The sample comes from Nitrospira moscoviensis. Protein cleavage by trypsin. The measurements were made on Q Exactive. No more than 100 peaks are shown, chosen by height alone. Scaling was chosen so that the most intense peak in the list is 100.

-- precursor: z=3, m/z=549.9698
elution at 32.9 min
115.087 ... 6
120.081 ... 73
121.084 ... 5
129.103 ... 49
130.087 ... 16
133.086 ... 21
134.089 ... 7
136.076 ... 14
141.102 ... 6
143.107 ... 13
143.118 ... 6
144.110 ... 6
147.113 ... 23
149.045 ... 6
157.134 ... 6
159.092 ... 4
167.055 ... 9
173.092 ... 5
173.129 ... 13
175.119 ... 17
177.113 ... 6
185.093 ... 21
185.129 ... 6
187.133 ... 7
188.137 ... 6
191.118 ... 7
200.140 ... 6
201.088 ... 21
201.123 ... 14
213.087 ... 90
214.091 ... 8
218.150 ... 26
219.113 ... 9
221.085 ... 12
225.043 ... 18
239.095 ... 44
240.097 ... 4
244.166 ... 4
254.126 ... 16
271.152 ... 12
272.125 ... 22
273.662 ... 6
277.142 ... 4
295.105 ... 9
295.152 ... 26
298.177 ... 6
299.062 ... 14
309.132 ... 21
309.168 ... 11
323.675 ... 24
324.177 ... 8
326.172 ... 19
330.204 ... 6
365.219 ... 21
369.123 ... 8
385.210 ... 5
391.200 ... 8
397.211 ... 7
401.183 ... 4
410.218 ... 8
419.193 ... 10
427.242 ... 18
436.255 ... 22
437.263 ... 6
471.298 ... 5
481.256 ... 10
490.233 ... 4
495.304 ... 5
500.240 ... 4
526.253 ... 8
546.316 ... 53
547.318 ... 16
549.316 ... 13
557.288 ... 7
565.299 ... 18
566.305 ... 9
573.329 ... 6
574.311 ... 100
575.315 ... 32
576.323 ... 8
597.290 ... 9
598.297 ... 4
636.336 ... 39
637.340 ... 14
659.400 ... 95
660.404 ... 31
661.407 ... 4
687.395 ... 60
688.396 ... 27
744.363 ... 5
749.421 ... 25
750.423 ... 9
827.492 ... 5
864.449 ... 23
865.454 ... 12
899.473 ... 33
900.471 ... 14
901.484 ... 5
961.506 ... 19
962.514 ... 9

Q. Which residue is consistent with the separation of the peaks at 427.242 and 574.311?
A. Gap of 147.069 observed, consistent with residue mass 147.068 for phenylalanine (F).

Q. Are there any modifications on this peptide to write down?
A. No, none.

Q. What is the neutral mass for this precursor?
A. Taking the proton mass 1.00728 off the m/z and then multiplying by 3 gives 1646.888 Da.

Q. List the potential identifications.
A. NRVGFLPDIAEAFAK
Assignment confidence: near certain

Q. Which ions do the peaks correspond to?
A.
147.113: y1
218.150: y2
365.219: y3
436.255: y4
565.299: y5
636.336: y6
749.421: y7
864.449: y8
961.506: y9
481.256: y9^2+
271.152: b2
427.242: b4
574.311: b5
687.395: b6
899.473: b8
129.103: y1-18
130.087: y1-17
200.140: y2-18
201.123: y2-17
254.126: b2-17
410.218: b4-17
557.288: b5-17
546.316: a5
659.400: a6
272.125: int(AEA)
326.172: int(LPD)
385.210: int(IAEA)
397.211: int(PDIA)
419.193: int(AEAF)
526.253: int(PDIAE)
597.290: int(PDIAEA)
120.081: Imm-F
121.084: Imm-F 13C
437.263: y4 13C
547.318: a5 13C
566.305: y5 13C
575.315: b5 13C
576.323: b5 13C2
598.297: int(PDIAEA) 13C
637.340: y6 13C
660.404: a6 13C
661.407: a6 13C2
688.396: b6 13C
750.423: y7 13C
865.454: y8 13C
900.471: b8 13C
962.514: y9 13C

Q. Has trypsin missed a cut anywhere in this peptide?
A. Yes, 1: after R2.

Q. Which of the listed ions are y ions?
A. y1, y2, y3, y4, y5, y6, y7, y8 and y9.

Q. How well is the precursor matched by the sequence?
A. m/z calculated: 549.9666. Resulting error: +5.8 ppm.

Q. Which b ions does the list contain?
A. b2, b4, b5, b6 and b8.